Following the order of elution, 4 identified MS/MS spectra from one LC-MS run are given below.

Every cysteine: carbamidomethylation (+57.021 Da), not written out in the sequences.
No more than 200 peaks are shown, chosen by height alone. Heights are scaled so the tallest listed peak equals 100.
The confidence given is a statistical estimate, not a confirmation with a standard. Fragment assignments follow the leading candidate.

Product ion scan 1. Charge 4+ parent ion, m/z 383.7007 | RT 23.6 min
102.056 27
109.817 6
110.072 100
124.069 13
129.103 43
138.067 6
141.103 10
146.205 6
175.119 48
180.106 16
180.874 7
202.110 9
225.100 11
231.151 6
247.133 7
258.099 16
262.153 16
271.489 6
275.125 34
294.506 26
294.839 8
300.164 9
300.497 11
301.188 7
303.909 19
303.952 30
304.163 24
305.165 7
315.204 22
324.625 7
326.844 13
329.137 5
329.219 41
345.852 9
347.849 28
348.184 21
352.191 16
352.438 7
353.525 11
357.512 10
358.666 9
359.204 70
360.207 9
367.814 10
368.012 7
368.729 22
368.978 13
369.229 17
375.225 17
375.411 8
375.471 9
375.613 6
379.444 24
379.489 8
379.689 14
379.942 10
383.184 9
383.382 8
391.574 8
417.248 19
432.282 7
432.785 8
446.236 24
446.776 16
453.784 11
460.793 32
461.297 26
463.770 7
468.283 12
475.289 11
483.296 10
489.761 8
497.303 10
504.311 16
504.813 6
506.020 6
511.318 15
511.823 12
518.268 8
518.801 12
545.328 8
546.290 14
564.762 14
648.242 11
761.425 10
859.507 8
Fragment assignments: y1 175.12, y3++ 180.11, b4++ 231.15, y2 262.15, y3 359.20, y3 M+1 360.21, parent-NH3++++ 379.44, y4 446.24, b8++ 463.77, y10++ 564.76
Possible sequences:
  KFKGDRPPCSPSR - 0.99
Share of listed intensity explained: 18%; Taxon: Mus musculus

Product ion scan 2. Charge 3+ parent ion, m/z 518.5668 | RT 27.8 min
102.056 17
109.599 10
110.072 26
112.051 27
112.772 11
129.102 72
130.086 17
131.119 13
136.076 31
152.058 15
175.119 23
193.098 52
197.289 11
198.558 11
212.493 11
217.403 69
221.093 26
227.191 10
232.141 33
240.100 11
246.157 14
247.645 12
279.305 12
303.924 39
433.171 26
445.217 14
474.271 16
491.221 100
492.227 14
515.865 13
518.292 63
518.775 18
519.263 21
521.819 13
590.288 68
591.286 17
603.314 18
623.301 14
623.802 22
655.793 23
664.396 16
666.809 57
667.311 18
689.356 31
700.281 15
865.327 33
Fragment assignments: y1 175.12, y2 232.14, b7++ 433.17, y5 491.22, y5 M+1 492.23, y6 590.29, y6 M+1 591.29, y7 689.36, b6-H2O 700.28, b7 865.33
Possible sequences:
  DRQGCTM(ox)VVGSDGR - 0.90
Share of listed intensity explained: 30%; Taxon: Mus musculus

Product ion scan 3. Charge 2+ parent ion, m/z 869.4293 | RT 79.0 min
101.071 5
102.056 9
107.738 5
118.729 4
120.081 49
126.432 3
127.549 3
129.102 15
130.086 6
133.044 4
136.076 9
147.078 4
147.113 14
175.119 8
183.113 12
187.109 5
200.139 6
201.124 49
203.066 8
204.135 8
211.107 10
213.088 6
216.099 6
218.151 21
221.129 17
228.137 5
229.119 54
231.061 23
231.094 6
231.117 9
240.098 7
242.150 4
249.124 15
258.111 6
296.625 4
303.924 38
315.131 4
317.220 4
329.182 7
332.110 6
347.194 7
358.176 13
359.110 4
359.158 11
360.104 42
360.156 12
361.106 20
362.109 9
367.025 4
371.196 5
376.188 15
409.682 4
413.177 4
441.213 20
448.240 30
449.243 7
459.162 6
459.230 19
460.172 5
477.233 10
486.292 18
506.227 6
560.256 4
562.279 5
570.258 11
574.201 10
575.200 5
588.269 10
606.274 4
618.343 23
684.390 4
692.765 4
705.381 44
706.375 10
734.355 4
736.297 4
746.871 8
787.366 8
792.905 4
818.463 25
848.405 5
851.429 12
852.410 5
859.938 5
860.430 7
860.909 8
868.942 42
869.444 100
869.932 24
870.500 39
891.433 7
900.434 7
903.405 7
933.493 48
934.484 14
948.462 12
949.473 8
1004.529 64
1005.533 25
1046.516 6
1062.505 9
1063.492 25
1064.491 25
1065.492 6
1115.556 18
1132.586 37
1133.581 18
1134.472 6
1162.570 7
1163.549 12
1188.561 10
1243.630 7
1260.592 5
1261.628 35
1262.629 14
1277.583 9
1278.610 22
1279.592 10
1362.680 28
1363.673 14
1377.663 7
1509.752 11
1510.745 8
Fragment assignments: Q immonium 101.07, a1 102.06, F immonium 120.08, y1-H2O 129.10, y1-NH3 130.09, y1 147.11, y2-H2O 200.14, a2 201.12, b2-H2O 211.11, y2 218.15, int. FT-CO 221.13, b2 229.12, int. EQ-H2O 240.10, int. FT 249.12, int. EQ 258.11, int. QAD 315.13, y3-H2O 329.18, y3 347.19, b3-H2O 358.18, int. TEQ 359.16, b3 376.19, y4 448.24, a4 449.24, b4-H2O 459.23, b4 477.23, int. FTEQ 506.23, b5-H2O 588.27, b5 606.27, y6 618.34, y7 705.38, y14-NH3++ 746.87, b7-H2O 787.37, y8 818.46, parent-H2O++ 860.43, parent-NH3++ 860.91, y9 933.49, y10 1004.53, y10 M+1 1005.53, y11-NH3 1115.56, y11 1132.59, y11 M+1 1133.58, y12-H2O 1243.63, y12 1261.63, y12 M+1 1262.63, y13 1362.68, y13 M+1 1363.67, y14 1509.75, y14 M+1 1510.75
Possible sequences:
  EVFTEQADLSGITEAK - 0.99
Share of listed intensity explained: 51%; Taxon: Mus musculus

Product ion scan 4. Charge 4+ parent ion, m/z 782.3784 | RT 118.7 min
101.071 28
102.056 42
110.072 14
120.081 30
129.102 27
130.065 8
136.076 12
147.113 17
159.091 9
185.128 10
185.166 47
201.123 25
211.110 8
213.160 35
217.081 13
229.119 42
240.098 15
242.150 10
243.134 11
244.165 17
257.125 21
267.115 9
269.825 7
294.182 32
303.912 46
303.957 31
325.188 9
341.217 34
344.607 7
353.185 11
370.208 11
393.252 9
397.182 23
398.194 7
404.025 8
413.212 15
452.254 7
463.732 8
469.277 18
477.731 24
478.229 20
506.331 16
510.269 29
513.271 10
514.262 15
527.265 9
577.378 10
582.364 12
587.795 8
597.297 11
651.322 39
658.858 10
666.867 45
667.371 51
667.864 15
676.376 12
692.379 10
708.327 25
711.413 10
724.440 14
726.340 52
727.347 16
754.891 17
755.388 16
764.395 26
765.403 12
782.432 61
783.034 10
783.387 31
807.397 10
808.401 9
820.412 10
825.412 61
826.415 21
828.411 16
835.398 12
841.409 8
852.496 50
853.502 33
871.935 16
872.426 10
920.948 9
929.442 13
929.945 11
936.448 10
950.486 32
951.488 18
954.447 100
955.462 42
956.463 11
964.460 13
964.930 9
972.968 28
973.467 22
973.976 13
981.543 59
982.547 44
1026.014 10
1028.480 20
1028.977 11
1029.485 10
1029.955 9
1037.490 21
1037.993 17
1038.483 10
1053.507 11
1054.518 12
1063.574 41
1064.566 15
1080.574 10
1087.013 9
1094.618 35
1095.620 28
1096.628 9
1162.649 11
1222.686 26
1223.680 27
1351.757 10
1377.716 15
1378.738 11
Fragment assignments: E immonium 102.06, H immonium 110.07, F immonium 120.08, W immonium 159.09, int. AL 185.13, int. LS 201.12, int. SE 217.08, int. EV 229.12, b4 397.18, y4 413.21, b9++ 477.73, b9++ M+1 478.23, b5 510.27, y5 514.26, b10++ 527.27, b6 597.30, y6 651.32, b7-H2O 708.33, b7 726.34, b7 M+1 727.35, y13++ 754.89, y13++ M+1 755.39, y7 764.40, y7 M+1 765.40, b8-H2O 807.40, b8-H2O M+1 808.40, b8 825.41, b8 M+1 826.42, y14++ 828.41, y15++ 871.94, y16-NH3++ 920.95, y16++ 929.44, y16++ M+1 929.95, b9-H2O 936.45, y8 950.49, y8 M+1 951.49, b9 954.45, y17-NH3++ 964.46, y17++ 972.97, y17++ M+1 973.47, y17++ M+2 973.98, y18-H2O++ 1028.48, y18-H2O++ M+1 1028.98, y18-H2O++ M+2 1029.49, y18++ 1037.49, y18++ M+1 1037.99, b10 1053.51, b10 M+1 1054.52, y9 1063.57, y19++ 1087.01, y10 1162.65, y12 1377.72
Possible sequences:
  STHALSEVEVESDSFMNTVLWLHTHLGS - 0.99
Share of listed intensity explained: 46%; Taxon: Mus musculus
Likely co-fragmented peptide: VIQQLEGAFALVFK (2+), giving y1 147.11, b2 213.16, y2 294.18, b3 341.22, y3 393.25, b4 469.28, y4 506.33, b5 582.36, y6 724.44, y8 852.50, y9 981.54, y10 1094.62, y11 1222.69

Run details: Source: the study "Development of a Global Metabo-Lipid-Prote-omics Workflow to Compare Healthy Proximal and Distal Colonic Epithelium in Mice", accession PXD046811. Sample species: Mus musculus. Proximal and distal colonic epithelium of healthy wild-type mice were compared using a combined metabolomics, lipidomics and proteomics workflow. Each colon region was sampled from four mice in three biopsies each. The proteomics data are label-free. Conditions of this sample: genotype: wild type; health: healthy. Proteolysis was carried out with trypsin. Peptides were fragmented with HCD and the spectra were recorded on Q Exactive HF-X.